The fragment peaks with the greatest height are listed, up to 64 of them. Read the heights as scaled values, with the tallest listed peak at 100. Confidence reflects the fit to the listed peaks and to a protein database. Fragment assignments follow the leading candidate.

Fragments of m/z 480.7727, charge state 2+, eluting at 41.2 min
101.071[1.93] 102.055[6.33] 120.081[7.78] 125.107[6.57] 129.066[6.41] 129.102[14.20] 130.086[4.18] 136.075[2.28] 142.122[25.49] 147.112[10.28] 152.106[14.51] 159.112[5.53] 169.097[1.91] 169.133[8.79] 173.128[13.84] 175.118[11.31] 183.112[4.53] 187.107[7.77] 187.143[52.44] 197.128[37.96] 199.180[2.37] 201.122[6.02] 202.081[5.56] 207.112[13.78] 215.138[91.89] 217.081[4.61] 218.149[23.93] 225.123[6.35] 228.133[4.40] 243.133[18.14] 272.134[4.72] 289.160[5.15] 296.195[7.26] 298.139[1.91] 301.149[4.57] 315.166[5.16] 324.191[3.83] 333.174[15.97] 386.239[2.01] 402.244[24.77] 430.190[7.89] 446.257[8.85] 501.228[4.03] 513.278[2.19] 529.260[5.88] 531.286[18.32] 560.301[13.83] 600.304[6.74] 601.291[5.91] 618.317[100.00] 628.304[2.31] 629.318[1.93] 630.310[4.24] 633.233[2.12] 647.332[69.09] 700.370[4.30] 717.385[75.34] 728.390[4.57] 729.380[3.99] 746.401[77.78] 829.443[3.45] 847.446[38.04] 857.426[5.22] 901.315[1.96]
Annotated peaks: 147.112 [y1], 218.149 [y2], 333.174 [y3], 446.257 [y4], 560.301 [y5], 647.332 [y6], 746.401 [y7], 847.446 [y8], 215.138 [b2], 129.102 [y1-18], 130.086 [y1-17], 201.122 [y2-17], 315.166 [y3-18], 629.318 [y6-18], 630.310 [y6-17], 728.390 [y7-18], 729.380 [y7-17], 829.443 [y8-18], 197.128 [b2-18], 296.195 [b3-18], 187.143 [a2], 159.112 [VS-28 internal], 169.097 [VS-18 internal], 187.107 [VS internal], 202.081 [SN internal], 228.133 [NL internal], 301.149 [VSN internal], 430.190 [SNLD internal]
Ranking:
1) LTVSNLDAK (confidence 99%)
Protein's organism: Vibrio cholerae
Precursor neutral mass: 959.531 Da
Residues whose order the peaks leave open: none

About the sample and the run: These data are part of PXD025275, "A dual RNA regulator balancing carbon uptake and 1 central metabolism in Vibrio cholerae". Sample source (organism): Vibrio cholerae O1 biovar El Tor str. N16961. The sample: material: cell lysate immunoprecipitate; genotype: wild type with SPA-tagged vcdP over-expression plasmid; treatment: anti-FLAG pull-down; medium: LB; time: mid-log phase. Proteolysis was carried out with trypsin. Which instrument and fragmentation? Q Exactive Plus and HCD.